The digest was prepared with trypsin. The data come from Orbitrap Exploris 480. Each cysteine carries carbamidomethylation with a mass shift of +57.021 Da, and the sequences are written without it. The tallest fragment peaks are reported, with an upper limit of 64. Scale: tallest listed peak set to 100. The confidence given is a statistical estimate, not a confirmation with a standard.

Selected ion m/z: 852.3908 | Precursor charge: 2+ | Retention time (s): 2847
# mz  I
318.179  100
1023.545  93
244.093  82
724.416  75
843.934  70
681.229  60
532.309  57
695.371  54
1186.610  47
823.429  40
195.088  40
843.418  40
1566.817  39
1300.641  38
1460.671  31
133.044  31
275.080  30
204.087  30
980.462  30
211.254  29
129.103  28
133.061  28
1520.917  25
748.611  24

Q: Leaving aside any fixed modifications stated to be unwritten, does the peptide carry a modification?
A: No, none to report.

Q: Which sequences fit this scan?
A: DQCNYSLQYTIGNK [almost certain]

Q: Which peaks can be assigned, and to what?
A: y3 = 318.179 | y9 = 1023.545 | b2 = 244.093 | b5 = 681.229 | y5 = 532.309 | y6 = 695.371 | y10 = 1186.610 | y7 = 823.429 | y11 = 1300.641 | y12 = 1460.671 | Imm-C(cam) = 133.044 | internal CN = 275.080 | y1-H2O = 129.103